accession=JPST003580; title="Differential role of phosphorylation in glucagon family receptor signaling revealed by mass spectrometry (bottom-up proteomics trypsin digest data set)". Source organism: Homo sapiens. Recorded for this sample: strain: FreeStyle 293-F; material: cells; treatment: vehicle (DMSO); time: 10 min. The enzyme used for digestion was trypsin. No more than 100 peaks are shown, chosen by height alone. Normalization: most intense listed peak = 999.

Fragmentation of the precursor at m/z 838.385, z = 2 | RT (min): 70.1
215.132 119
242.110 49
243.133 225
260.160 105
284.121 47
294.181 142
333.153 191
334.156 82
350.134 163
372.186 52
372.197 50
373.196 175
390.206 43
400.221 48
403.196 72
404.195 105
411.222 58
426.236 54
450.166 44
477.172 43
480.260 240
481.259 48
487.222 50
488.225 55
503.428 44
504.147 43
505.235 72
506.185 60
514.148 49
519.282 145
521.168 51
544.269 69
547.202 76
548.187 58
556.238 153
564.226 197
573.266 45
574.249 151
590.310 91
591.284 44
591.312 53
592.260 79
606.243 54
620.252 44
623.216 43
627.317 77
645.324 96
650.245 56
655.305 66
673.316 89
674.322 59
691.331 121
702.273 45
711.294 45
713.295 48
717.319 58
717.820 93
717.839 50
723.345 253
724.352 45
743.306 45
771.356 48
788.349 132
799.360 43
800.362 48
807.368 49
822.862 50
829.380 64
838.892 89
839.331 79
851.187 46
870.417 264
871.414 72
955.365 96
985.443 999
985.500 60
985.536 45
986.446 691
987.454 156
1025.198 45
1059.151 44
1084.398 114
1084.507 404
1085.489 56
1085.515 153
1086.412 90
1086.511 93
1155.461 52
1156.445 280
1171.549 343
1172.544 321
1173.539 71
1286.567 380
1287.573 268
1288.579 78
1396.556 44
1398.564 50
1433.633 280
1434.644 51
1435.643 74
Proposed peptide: ELFDSVDFDQWFK - 99%
Mods: none | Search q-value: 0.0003 | Protein match: Importin-11 (IPO11, Q9UI26) | Location: 463-475 | Stretches of unproven order: E1-L2, D9-Q10, F12-K13
Annotated peaks: b2 = 243.133; y2 = 294.181; internal WF = 334.156; internal FDS = 350.134; b3-H2O = 372.197; b3 = 390.206; y3 = 480.260; y3 isotope = 481.259; b4-H2O = 487.222; b4 = 505.235; internal DFDQ = 506.185; b5-H2O = 574.249; y4-H2O = 590.310; y4-NH3 = 591.284; y4-H2O isotope = 591.312; b5 = 592.260; b6-H2O = 673.316; b6-H2O isotope = 674.322; b6 = 691.331; y11^2 = 717.319; y11^2 isotope = 717.820; y5 = 723.345; y5 isotope = 724.352; b7-H2O = 788.349; p-H2O^2 = 829.380; y6 = 870.417; y6 isotope = 871.414; y7 = 985.443; y7 isotope = 986.446; y7 2nd isotope = 987.454; y8 = 1084.507; y8 isotope = 1085.515; y8 2nd isotope = 1086.511; y9 = 1171.549; y9 isotope = 1172.544; y9 2nd isotope = 1173.539; y10 = 1286.567; y10 isotope = 1287.573; y10 2nd isotope = 1288.579; y11 = 1433.633; y11 isotope = 1434.644; y11 2nd isotope = 1435.643